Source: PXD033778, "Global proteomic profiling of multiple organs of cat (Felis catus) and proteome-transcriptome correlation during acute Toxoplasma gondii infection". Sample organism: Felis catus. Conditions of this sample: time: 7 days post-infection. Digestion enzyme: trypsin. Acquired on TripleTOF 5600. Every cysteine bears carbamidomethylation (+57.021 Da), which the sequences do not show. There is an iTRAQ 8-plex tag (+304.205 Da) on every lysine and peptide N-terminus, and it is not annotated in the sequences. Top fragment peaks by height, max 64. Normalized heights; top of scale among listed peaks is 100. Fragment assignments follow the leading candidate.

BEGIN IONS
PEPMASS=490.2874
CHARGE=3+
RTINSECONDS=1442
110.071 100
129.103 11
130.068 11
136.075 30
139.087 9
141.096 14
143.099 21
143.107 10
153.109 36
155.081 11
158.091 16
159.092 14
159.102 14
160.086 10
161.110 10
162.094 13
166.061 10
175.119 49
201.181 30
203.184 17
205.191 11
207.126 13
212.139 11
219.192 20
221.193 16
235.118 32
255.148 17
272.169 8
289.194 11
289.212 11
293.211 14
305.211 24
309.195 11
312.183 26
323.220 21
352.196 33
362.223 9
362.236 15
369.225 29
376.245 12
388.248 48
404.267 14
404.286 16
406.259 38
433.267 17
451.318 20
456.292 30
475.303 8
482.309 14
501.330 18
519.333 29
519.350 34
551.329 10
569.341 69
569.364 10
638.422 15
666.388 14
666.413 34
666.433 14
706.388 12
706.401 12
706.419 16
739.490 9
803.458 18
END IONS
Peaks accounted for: {"110.071": "immonium H", "158.091": "y1-NH3", "175.119": "y1", "255.148": "y2-NH3", "272.169": "y2", "305.211": "cleaved tag", "352.196": "y3-NH3", "369.225": "y3", "406.259": "b1", "482.309": "y4", "501.330": "b2-H2O", "519.350": "b2", "551.329": "y5-H2O", "569.341": "y5", "638.422": "a3", "666.413": "b3", "706.401": "y6", "803.458": "y7"}
Ranking:
1. TLFPHSLPPR - 0.99
Modifications: only the fixed ones
Calculated monoisotopic mass: 1467.8505 Da
Share of listed intensity explained: 41%
Bond coverage: 9 of 9
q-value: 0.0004
Organism: Felis catus
Neutral mass: 1467.840 Da
Order taken from the database: none